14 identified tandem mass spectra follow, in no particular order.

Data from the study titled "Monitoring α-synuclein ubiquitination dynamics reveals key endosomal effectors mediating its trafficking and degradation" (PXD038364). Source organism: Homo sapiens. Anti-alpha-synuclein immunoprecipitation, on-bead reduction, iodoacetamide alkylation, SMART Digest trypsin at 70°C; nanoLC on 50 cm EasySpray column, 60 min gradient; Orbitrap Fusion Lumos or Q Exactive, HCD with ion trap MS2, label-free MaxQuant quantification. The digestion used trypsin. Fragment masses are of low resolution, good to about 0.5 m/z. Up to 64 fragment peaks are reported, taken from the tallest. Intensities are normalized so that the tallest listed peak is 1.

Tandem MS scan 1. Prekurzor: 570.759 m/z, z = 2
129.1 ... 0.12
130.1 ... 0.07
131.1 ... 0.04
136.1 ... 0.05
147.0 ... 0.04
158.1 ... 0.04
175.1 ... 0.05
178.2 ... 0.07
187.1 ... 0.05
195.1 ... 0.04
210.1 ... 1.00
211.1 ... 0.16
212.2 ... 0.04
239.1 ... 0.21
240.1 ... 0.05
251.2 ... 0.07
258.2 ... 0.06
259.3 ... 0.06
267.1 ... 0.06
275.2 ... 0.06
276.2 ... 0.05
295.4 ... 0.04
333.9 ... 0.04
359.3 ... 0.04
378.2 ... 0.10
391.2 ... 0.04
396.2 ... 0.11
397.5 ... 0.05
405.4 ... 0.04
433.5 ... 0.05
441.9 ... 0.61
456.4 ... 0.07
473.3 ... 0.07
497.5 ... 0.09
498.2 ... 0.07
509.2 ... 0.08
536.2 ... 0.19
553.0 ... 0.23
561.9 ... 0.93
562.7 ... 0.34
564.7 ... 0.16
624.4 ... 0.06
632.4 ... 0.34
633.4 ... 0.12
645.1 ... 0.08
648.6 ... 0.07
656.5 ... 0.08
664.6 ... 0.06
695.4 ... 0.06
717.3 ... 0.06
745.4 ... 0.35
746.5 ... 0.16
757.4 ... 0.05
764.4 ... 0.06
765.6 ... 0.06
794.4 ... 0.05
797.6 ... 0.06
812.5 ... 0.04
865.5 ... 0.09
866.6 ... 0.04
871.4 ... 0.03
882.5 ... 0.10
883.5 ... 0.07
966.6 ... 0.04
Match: EEHLC[+125.0477]TQR, probability 90%
Observed mass: 1139.503 Da
Identified fragments: y1+ at 175.1; b2+ at 259.3; b3-H2O+ at 378.2; b3+ at 396.2; y6++ at 441.9; y7-H2O++ at 497.5; precursor-H2O++ at 561.9; y4+ at 632.4; y4+ isotope at 633.4; y5+ at 745.4; y5+ isotope at 746.5; y6-NH3+ at 865.5; y6-NH3+ isotope at 866.6; y6+ at 882.5; y6+ isotope at 883.5; b7+ at 966.6

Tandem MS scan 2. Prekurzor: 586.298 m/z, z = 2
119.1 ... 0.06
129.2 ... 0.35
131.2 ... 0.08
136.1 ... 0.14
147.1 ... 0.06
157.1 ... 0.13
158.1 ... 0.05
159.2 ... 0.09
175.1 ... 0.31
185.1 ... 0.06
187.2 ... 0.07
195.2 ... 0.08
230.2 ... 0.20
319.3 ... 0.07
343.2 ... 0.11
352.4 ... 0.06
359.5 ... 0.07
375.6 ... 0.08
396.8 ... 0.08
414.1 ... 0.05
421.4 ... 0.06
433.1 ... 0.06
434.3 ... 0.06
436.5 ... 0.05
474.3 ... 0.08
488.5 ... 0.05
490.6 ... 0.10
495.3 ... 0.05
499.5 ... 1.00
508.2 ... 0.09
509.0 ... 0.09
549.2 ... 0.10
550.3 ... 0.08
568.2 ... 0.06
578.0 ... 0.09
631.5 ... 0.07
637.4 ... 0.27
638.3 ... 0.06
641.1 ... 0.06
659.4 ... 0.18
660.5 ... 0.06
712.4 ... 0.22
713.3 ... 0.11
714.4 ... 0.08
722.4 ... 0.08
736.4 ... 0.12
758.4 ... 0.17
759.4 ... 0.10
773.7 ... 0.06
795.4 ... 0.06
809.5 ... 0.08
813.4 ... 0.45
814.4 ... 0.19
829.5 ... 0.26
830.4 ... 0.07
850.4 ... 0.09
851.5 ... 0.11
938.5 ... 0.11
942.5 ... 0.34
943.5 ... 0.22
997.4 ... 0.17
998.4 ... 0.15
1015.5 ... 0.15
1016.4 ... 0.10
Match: TQLAVC[+125.0477]QQR, probability 90%
Observed mass: 1170.581 Da
Identified fragments: y1-H2O+ at 157.1; y1+ at 175.1; b2+ at 230.2; b3+ at 343.2; b5-H2O+ at 495.3; y4+ at 659.4; y4+ isotope at 660.5; y5+ at 758.4; y5+ isotope at 759.4; y6+ at 829.5; y6+ isotope at 830.4; b7-H2O+ at 851.5; y7+ at 942.5; y7+ isotope at 943.5; b8+ at 997.4

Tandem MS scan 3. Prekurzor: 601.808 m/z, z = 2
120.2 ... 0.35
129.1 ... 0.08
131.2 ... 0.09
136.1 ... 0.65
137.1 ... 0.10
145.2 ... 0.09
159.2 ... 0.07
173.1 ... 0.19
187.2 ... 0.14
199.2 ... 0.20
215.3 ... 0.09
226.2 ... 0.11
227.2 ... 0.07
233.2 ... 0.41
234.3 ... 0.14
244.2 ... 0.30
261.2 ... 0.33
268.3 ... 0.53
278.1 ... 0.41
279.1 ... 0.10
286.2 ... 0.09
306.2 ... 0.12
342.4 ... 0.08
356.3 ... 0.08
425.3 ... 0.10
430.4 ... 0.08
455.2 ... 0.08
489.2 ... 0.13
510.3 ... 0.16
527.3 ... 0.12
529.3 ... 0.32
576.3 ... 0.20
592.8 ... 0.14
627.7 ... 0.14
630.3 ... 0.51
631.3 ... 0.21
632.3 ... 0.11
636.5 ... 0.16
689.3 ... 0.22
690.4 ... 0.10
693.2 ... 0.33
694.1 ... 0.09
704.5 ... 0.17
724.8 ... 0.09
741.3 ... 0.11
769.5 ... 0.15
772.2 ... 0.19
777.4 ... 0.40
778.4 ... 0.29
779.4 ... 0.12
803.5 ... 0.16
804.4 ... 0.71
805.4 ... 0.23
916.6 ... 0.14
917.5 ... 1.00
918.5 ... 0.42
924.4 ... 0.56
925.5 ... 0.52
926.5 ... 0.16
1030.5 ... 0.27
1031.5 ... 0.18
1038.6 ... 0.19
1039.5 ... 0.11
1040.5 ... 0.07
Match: ATILDLSC[+125.0477]NK, probability 90%
Observed mass: 1201.601 Da
Identified fragments: y1-H2O+ at 129.1; a2+ at 145.2; b2+ at 173.1; y2+ at 261.2; b3-H2O+ at 268.3; b3+ at 286.2; y3+ at 489.2; y4+ at 576.3; precursor-H2O++ at 592.8; y5+ at 689.3; y5+ isotope at 690.4; y6+ at 804.4; y6+ isotope at 805.4; y7+ at 917.5; y7+ isotope at 918.5; b8-H2O+ at 924.4; y8+ at 1030.5; y8+ isotope at 1031.5

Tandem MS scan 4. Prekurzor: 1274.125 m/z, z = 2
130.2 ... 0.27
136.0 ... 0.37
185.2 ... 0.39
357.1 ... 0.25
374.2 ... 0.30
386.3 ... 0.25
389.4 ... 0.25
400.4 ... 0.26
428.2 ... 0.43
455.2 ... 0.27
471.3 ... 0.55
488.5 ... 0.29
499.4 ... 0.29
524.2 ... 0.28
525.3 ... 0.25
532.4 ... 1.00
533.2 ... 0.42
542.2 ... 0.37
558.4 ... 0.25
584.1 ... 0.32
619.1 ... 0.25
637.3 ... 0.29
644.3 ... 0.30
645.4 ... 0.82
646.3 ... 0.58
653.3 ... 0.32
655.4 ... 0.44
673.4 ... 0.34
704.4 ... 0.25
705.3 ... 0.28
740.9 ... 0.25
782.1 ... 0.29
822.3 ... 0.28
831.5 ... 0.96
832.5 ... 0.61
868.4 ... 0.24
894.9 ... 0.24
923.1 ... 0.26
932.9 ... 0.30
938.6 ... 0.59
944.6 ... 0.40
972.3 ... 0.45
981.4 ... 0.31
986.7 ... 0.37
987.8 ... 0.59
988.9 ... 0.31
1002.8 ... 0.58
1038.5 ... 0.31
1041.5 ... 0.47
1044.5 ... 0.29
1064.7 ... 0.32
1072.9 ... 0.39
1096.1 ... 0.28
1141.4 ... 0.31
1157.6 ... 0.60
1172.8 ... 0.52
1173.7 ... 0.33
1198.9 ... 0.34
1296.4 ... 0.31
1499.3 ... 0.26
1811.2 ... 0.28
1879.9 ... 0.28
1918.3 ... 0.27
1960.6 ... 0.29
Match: AAEGGLSSPEFSELC[+125.0477]IWLGSQIK, probability 90%
Observed mass: 2546.235 Da
Identified fragments: y1-NH3+ at 130.2; b5+ at 386.3; a6+ at 471.3; b6+ at 499.4; y5+ at 532.4; y5+ isotope at 533.2; a7+ at 558.4; y6+ at 645.4; b8-H2O+ at 655.4; b8+ at 673.4; y7+ at 831.5; y7+ isotope at 832.5; y8+ at 944.6; y16++ at 981.4; y9+ at 1172.8; y9+ isotope at 1173.7

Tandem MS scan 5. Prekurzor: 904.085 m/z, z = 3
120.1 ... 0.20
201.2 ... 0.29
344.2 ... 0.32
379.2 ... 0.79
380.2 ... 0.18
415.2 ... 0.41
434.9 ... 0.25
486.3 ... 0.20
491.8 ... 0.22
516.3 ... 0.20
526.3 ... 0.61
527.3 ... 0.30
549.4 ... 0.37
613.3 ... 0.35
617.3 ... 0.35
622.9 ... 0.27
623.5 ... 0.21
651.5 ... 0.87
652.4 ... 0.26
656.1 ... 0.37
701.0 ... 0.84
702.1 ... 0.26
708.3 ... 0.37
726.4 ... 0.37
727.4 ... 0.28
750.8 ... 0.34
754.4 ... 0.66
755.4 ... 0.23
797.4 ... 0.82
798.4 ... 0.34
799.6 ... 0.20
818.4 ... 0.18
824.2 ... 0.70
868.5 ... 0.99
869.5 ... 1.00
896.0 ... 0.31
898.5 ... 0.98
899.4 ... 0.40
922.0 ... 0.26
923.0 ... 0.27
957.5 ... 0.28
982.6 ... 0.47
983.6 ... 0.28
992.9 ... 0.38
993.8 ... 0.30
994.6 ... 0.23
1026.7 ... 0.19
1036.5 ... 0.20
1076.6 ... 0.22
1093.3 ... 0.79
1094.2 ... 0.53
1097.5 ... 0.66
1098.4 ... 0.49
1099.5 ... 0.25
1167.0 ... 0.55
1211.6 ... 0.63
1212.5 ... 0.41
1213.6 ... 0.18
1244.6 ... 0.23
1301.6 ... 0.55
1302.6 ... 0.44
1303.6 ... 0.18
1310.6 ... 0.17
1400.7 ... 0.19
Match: [+42.0106]-AQHFSLAAC[+125.0477]DVVGFDLDHTLC[+125.0477]R, probability 90%
Observed mass: 2709.233 Da
Identified fragments: immonium F at 120.1; b3+ at 379.2; b3+ isotope at 380.2; b8++ at 434.9; y7++ at 491.8; y3+ at 516.3; b4+ at 526.3; b5+ at 613.3; y4+ at 617.3; y9++ at 622.9; y10++ at 651.5; b11++ at 656.1; y11++ at 701.0; b6+ at 726.4; y12++ at 750.8; y5+ at 754.4; y5+ isotope at 755.4; b7+ at 797.4; b7+ isotope at 798.4; b8+ at 868.5; y6+ at 869.5; precursor-H2O+++ at 898.5; y15++ at 957.5; y7+ at 982.6; y7+ isotope at 983.6; y16++ at 992.9; y18++ at 1093.3; y8+ at 1097.5; y8+ isotope at 1098.4; y19++ at 1167.0; b10+ at 1211.6; b10+ isotope at 1212.5; y9+ at 1244.6; y10+ at 1301.6; y10+ isotope at 1302.6; b11+ at 1310.6; y11+ at 1400.7

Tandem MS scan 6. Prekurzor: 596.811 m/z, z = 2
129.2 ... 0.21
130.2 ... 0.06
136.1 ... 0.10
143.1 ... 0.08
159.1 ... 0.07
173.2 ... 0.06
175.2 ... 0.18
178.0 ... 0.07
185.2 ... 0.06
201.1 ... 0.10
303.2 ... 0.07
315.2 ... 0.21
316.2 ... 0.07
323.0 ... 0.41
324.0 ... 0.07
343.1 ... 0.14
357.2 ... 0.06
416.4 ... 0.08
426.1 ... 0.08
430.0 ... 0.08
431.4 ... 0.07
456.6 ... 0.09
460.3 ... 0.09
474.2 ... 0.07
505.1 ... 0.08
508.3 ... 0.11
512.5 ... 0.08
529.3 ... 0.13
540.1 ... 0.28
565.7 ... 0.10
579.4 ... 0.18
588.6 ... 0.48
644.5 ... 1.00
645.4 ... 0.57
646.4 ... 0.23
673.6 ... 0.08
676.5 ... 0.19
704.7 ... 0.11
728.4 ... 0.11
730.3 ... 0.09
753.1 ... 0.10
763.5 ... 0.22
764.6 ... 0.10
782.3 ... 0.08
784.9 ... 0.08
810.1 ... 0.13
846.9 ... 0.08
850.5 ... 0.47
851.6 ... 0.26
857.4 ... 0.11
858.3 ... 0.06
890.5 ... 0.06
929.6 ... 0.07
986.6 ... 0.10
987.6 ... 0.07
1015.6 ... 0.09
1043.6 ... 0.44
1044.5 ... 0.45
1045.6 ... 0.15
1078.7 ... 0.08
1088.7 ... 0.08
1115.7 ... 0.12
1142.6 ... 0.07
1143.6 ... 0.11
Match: NC[+125.0477]SSFLIKR, probability 90%
Observed mass: 1191.607 Da
Identified fragments: y1+ at 175.2; y2+ at 303.2; a2+ at 315.2; b2+ at 343.1; y3+ at 416.4; y7++ at 426.1; y4-NH3+ at 512.5; y4+ at 529.3; y8++ at 540.1; y5+ at 676.5; y6+ at 763.5; y6+ isotope at 764.6; y7+ at 850.5; y7+ isotope at 851.6; b7+ at 890.5; y8+ at 1078.7

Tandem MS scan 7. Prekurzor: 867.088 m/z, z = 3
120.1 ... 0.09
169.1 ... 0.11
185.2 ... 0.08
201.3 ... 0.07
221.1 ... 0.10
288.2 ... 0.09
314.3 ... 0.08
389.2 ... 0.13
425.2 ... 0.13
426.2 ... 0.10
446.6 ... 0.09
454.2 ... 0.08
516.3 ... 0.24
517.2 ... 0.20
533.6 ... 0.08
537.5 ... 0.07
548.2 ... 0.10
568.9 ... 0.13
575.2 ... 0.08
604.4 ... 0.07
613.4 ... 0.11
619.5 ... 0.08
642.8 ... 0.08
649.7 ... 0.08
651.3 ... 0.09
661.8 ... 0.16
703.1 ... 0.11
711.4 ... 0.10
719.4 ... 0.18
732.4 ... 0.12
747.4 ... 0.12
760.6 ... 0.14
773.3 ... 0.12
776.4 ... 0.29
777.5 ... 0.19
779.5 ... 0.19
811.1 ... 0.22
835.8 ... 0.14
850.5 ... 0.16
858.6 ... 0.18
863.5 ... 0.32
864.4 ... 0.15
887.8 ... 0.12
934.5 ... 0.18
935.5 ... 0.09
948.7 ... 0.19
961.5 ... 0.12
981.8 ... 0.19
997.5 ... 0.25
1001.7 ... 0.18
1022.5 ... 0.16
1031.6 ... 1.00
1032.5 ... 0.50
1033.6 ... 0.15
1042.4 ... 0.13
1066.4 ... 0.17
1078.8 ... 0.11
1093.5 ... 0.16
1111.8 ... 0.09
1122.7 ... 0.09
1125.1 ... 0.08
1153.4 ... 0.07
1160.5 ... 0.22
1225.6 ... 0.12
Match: LASGEHIAAFC[+125.0477]LTEPASGSDAASIR, probability 90%
Observed mass: 2598.242 Da
Identified fragments: immonium F at 120.1; b2+ at 185.2; y2+ at 288.2; y11++ at 516.3; b11-H2O++ at 604.4; b11++ at 613.4; b13-H2O++ at 711.4; y7+ at 719.4; y8+ at 776.4; b8+ at 779.5; b9+ at 850.5; y9+ at 863.5; y9+ isotope at 864.4; y10+ at 934.5; y10+ isotope at 935.5; b10+ at 997.5; y11+ at 1031.6; y11+ isotope at 1032.5; y12+ at 1160.5; b11+ at 1225.6

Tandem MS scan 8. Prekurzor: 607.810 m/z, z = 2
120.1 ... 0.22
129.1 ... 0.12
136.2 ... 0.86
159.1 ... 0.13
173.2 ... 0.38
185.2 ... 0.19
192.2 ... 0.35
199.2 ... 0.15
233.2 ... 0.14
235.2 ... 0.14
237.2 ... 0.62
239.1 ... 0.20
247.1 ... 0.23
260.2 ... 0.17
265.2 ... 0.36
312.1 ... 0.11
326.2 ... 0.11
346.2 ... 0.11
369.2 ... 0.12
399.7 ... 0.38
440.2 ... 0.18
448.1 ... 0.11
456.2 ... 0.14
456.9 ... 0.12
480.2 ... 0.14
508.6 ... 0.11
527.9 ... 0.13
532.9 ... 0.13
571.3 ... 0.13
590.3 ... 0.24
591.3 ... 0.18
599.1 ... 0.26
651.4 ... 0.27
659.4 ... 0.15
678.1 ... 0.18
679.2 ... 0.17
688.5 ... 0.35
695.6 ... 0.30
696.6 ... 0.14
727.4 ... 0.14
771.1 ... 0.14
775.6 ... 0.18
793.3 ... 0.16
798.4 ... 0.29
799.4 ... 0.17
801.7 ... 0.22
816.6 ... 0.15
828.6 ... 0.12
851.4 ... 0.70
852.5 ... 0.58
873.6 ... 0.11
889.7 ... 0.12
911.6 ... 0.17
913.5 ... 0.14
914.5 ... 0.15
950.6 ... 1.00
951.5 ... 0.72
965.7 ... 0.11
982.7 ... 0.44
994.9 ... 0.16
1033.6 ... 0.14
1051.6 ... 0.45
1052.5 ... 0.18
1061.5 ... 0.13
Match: YTVYC[+125.0477]SLIK, probability 90%
Observed mass: 1213.605 Da
Identified fragments: y1-H2O+ at 129.1; a2+ at 237.2; b2-H2O+ at 247.1; y2+ at 260.2; b2+ at 265.2; b3-H2O+ at 346.2; precursor-H2O++ at 599.1; y5+ at 688.5; y6+ at 851.4; y7+ at 950.6; y7+ isotope at 951.5; y8-H2O+ at 1033.6; y8+ at 1051.6; y8+ isotope at 1052.5

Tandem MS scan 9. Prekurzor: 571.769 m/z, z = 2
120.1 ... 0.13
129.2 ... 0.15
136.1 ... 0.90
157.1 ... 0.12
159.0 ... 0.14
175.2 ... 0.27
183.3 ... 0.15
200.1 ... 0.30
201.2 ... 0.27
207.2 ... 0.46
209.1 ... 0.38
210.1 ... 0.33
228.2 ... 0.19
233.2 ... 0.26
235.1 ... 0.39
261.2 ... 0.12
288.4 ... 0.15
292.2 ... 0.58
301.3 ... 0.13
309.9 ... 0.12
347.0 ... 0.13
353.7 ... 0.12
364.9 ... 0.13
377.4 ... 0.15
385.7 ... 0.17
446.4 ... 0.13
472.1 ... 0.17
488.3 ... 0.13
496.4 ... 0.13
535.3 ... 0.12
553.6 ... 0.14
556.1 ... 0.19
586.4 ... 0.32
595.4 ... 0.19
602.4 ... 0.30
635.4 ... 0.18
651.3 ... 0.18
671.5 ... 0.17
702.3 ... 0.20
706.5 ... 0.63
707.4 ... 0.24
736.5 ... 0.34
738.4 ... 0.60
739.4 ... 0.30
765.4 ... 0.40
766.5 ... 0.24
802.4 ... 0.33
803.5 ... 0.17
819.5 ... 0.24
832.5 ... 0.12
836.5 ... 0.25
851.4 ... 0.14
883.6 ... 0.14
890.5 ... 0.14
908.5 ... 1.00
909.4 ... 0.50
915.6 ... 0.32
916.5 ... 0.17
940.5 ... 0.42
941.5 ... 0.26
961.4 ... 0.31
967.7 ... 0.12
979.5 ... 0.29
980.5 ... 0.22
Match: YAGLSTC[+125.0477]FR, probability 90%
Observed mass: 1141.523 Da
Identified fragments: immonium F at 120.1; y1-H2O+ at 157.1; y1+ at 175.2; a2+ at 207.2; b2+ at 235.1; b3+ at 292.2; y4+ at 651.3; y5+ at 738.4; y5+ isotope at 739.4; y6+ at 851.4; y7+ at 908.5; y7+ isotope at 909.4; y8+ at 979.5; y8+ isotope at 980.5

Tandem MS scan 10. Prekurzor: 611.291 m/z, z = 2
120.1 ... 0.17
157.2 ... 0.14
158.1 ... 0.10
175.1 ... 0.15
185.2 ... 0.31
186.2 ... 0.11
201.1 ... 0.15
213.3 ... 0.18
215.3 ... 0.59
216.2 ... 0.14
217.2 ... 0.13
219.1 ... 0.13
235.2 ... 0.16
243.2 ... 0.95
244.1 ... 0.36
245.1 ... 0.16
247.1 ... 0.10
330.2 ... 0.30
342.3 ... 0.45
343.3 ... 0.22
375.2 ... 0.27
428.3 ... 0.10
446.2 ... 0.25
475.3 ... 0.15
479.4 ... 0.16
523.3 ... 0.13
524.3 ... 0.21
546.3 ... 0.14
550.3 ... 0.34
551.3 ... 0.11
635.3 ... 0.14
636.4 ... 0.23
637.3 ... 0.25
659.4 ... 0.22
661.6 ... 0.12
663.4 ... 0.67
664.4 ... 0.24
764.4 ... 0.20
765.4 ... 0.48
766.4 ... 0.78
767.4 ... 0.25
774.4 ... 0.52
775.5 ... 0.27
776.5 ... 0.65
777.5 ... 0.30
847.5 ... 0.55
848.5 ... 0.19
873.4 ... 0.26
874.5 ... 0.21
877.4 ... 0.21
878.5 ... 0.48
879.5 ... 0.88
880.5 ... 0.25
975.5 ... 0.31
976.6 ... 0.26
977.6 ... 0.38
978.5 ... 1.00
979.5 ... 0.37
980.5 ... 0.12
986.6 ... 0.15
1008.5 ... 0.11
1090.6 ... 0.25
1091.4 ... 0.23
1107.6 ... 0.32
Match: MDQAIIFC[+125.0477]R, probability 90%
Observed mass: 1220.567 Da
Identified fragments: immonium F at 120.1; y1-H2O+ at 157.2; y1+ at 175.1; a2+ at 219.1; b2+ at 247.1; b3+ at 375.2; b4+ at 446.2; y3+ at 550.3; y3+ isotope at 551.3; y4+ at 663.4; y4+ isotope at 664.4; y5+ at 776.5; y5+ isotope at 777.5; y6+ at 847.5; y6+ isotope at 848.5; y7+ at 975.5; y8+ at 1090.6

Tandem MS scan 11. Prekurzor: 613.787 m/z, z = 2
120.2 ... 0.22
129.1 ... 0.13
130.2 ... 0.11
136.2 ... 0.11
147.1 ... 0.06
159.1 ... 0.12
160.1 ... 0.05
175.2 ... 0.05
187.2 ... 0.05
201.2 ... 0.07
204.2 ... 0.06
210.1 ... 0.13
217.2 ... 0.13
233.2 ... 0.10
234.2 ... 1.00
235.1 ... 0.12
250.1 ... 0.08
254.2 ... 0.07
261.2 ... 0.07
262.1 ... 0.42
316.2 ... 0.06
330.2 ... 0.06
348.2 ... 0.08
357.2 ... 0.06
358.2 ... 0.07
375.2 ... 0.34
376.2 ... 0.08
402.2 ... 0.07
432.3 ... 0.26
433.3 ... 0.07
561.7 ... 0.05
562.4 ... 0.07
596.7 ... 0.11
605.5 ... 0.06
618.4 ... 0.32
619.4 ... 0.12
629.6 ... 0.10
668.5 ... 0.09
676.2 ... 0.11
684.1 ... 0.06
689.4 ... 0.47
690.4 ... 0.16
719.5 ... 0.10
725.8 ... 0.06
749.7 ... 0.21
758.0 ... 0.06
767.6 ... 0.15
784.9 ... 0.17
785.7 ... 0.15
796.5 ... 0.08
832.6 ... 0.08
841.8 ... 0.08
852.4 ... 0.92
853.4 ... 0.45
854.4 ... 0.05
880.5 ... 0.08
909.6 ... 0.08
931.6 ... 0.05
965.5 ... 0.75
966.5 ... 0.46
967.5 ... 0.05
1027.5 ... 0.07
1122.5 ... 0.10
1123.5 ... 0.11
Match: NFLYAWC[+125.0477]GK, probability 90%
Observed mass: 1225.559 Da
Identified fragments: immonium F at 120.2; y1-H2O+ at 129.1; immonium Y at 136.2; y1+ at 147.1; immonium W at 159.1; y2-NH3+ at 187.2; y2+ at 204.2; a2+ at 234.2; b2+ at 262.1; b3-H2O+ at 357.2; b3-NH3+ at 358.2; b3+ at 375.2; b3+ isotope at 376.2; y3+ at 432.3; y3+ isotope at 433.3; y4+ at 618.4; y4+ isotope at 619.4; y5+ at 689.4; y5+ isotope at 690.4; y6+ at 852.4; y6+ isotope at 853.4; y7+ at 965.5; y7+ isotope at 966.5

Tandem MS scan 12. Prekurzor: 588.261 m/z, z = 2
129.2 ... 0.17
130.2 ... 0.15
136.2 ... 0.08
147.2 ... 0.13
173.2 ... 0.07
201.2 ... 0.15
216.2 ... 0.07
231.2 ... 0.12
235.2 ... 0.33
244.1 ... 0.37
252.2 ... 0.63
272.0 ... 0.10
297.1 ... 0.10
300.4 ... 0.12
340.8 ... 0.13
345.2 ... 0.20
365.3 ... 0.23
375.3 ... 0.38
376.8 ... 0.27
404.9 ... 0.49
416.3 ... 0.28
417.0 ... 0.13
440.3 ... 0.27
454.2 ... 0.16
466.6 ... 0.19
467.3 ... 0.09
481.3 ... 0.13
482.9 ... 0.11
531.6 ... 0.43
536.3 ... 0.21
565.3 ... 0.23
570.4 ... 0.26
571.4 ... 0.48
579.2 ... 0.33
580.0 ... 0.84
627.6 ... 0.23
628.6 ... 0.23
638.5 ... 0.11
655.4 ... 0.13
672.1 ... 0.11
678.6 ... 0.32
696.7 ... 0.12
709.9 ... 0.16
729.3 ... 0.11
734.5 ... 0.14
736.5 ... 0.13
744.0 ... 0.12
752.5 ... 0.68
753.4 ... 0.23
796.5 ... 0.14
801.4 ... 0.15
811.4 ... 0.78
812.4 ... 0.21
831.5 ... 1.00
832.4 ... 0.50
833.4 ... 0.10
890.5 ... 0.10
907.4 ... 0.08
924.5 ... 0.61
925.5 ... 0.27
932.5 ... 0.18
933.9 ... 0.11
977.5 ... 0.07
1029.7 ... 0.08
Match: NHLGSYEC[+125.0477]K, probability 90%
Observed mass: 1174.507 Da
Identified fragments: y1-H2O+ at 129.2; immonium Y at 136.2; y1+ at 147.2; b2-NH3+ at 235.2; b2+ at 252.2; b3+ at 365.3; y2+ at 375.3; a5+ at 481.3; y8++ at 531.6; precursor-H2O++ at 579.2; b6-NH3+ at 655.4; b7+ at 801.4; y6+ at 811.4; y6+ isotope at 812.4; y7+ at 924.5; y7+ isotope at 925.5

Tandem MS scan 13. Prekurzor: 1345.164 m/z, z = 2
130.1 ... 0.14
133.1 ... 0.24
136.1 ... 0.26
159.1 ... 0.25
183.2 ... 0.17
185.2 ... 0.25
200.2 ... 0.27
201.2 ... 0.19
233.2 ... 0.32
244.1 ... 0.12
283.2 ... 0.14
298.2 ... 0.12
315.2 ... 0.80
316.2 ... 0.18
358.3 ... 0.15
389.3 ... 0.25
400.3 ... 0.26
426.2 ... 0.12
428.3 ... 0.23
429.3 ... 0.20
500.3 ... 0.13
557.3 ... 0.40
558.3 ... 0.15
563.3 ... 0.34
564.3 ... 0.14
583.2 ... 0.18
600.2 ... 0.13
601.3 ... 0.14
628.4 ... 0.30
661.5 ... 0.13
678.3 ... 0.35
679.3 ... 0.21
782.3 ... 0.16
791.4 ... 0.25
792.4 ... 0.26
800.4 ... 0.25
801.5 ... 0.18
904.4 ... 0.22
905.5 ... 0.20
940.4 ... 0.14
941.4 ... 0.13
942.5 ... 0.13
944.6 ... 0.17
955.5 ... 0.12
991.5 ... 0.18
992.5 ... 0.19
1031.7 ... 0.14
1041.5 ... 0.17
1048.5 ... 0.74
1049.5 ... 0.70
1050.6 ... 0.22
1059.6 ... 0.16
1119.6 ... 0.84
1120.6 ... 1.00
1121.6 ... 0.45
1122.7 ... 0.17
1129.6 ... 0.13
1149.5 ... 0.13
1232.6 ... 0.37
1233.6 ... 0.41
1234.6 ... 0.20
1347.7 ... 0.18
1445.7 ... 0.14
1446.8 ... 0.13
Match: AQDIEAGDGTTSVVIIAGSLLDSC[+125.0477]TK, probability 90%
Observed mass: 2688.313 Da
Identified fragments: y1-NH3+ at 130.1; b2-NH3+ at 183.2; b2+ at 200.2; b3-NH3+ at 298.2; b3+ at 315.2; a4+ at 400.3; b4+ at 428.3; b5+ at 557.3; b5+ isotope at 558.3; y4+ at 563.3; y4+ isotope at 564.3; a6+ at 600.2; b6+ at 628.4; y5+ at 678.3; b8-H2O+ at 782.3; y6+ at 791.4; b8+ at 800.4; y7+ at 904.4; b10-H2O+ at 940.4; y8+ at 991.5; y20++ at 1031.7; b11-H2O+ at 1041.5; y9+ at 1048.5; b11+ at 1059.6; y10+ at 1119.6; b12-NH3+ at 1129.6; y11+ at 1232.6

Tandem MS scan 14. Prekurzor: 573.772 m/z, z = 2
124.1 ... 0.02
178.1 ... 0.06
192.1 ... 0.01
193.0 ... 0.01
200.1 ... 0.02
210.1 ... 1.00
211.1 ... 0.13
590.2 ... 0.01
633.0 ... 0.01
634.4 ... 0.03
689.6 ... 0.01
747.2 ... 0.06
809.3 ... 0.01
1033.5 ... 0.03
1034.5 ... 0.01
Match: IGNC[+125.0477]PFSQR, probability 90%
Observed mass: 1145.529 Da
Identified fragments: y5+ at 634.4; y8+ at 1033.5; y8+ isotope at 1034.5